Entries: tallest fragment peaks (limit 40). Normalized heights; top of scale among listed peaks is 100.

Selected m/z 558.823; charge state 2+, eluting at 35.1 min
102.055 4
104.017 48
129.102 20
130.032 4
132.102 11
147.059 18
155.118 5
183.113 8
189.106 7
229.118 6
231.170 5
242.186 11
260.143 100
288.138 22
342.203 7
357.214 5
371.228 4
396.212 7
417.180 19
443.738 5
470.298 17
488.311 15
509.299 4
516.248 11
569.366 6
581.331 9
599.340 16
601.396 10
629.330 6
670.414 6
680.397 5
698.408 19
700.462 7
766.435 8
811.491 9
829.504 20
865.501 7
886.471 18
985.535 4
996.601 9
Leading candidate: C[Propionamide]IEVLKEVL
Assignment confidence: 70%
Assignments:
102.055 4 immonium E
104.017 48 ?
129.102 20 ?
130.032 4 ?
132.102 11 y1+
147.059 18 a1+
155.118 5 ?
183.113 8 ?
189.106 7 ?
229.118 6 internal EV
231.170 5 y2+
242.186 11 internal LK
260.143 100 a2+
288.138 22 b2+
342.203 7 y3-H2O+
357.214 5 internal KEV
371.228 4 internal LKE
396.212 7 ?
417.180 19 b3+
443.738 5 b7++
470.298 17 y4-H2O+
488.311 15 y4+
509.299 4 ?
516.248 11 b4+
569.366 6 ?
581.331 9 ?
599.340 16 ?
601.396 10 y5+
629.330 6 b5+
670.414 6 ?
680.397 5 ?
698.408 19 ?
700.462 7 y6+
766.435 8 ?
811.491 9 y7-H2O+
829.504 20 y7+
865.501 7 ?
886.471 18 b7+
985.535 4 b8+
996.601 9 ?

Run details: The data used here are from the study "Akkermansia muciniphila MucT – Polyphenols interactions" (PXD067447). Organism(s): Akkermansia muciniphila ATCC BAA-835. The sample: strain: MucT (ATCC BAA-835); material: cells; medium: basal medium; treatment: vehicle control; time: 12 h. The protein sample was treated with trypsin for digestion. Spectra were recorded on Orbitrap Exploris 480 using HCD fragmentation.